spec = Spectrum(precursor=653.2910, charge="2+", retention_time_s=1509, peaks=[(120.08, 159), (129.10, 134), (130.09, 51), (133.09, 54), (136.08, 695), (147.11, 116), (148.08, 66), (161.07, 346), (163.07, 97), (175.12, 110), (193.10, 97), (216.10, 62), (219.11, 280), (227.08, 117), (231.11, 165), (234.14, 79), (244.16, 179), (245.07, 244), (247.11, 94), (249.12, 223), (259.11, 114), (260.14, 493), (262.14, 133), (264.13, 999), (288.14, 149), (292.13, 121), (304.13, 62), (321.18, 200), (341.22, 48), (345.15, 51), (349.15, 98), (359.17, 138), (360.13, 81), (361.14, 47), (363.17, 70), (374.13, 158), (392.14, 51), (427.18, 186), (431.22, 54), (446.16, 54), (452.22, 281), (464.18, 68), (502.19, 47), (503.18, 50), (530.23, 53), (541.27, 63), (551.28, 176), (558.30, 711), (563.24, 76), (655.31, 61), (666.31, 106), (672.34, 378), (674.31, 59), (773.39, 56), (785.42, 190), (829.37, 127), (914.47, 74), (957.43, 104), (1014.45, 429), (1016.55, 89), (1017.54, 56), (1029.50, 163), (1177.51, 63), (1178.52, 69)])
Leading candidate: (+57.02)-AYGGAYDVMSSK - 80%
Neutral mass: 1304.567 Da
Annotation: 129.10 (y1-H2O), 130.09 (y1-NH3), 136.08 (Imm-Y), 147.11 (y1), 234.14 (y2), 264.13 (a2), 292.13 (b2), 321.18 (y3), 349.15 (b3), 452.22 (y4), 551.28 (y5), 666.31 (y6), 829.37 (y7), 957.43 (y9), 1014.45 (y10), 1177.51 (y11), 1178.52 (y11 isotope)

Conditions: The material is from Homo sapiens. Conditions of this sample: strain: Flp-In 293 T-REx; material: cells; genotype: BirA*-GR3KR SUMOylation-deficient glucocorticoid receptor (K277,293,703R), tetracycline-inducible; treatment: dexamethasone; time: 6 h; extract: Strep-Tactin biotin pull-down. The proteins were cleaved with trypsin. Mass spectrometer LTQ Orbitrap Elite, fragmentation HCD.